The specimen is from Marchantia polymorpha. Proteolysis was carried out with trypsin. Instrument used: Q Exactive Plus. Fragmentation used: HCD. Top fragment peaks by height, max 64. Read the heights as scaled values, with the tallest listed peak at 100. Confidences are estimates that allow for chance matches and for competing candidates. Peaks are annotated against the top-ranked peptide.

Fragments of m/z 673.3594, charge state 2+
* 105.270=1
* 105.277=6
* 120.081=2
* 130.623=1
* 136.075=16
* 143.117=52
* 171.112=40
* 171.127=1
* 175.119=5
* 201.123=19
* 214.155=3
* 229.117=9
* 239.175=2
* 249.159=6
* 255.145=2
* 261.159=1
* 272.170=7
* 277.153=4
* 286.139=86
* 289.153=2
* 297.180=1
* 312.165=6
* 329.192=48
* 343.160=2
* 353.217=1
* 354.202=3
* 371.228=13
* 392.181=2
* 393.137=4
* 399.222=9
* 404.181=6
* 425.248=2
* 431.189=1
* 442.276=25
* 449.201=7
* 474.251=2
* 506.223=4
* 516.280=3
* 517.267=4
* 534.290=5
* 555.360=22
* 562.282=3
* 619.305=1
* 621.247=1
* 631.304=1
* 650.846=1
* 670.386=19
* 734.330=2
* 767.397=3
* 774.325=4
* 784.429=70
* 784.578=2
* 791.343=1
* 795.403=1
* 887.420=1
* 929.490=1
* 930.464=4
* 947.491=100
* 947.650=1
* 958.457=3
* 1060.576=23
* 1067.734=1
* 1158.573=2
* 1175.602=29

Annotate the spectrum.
{"175.12": "y1 +R", "272.17": "y2 +P", "329.19": "y3 +G", "442.28": "y4 +I", "555.36": "y5 +I", "670.39": "y6 +D", "784.43": "y7 +N", "947.49": "y8 +Y", "474.25": "y8(2+)", "1060.58": "y9 +L", "1175.60": "y10 +D", "171.11": "b2 +GL", "286.14": "b3 +D", "399.22": "b4 +L", "562.28": "b5 +Y", "255.15": "y2-NH3", "312.17": "y3-NH3", "425.25": "y4-NH3", "767.40": "y7-NH3", "930.46": "y8-NH3", "1158.57": "y10-NH3", "774.33": "b7-NH3", "143.12": "a2", "371.23": "a4", "534.29": "a5", "201.12": "int LD-CO", "229.12": "int LD", "249.16": "int LY-CO", "277.15": "int LY", "343.16": "int NDI", "392.18": "int DLY", "393.14": "int YND", "506.22": "int DLYN", "136.08": "immonium Y"}

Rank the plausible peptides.
GLDLYNDIIGPR (high)

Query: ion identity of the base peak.
The m/z 947.491 peak is y8, meaning the last 8 residues (YNDIIGPR), charge 1+.

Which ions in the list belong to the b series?
b2, b3, b4 and b5.

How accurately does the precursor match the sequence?
m/z (calc) = 673.3592; error = +0.4 ppm.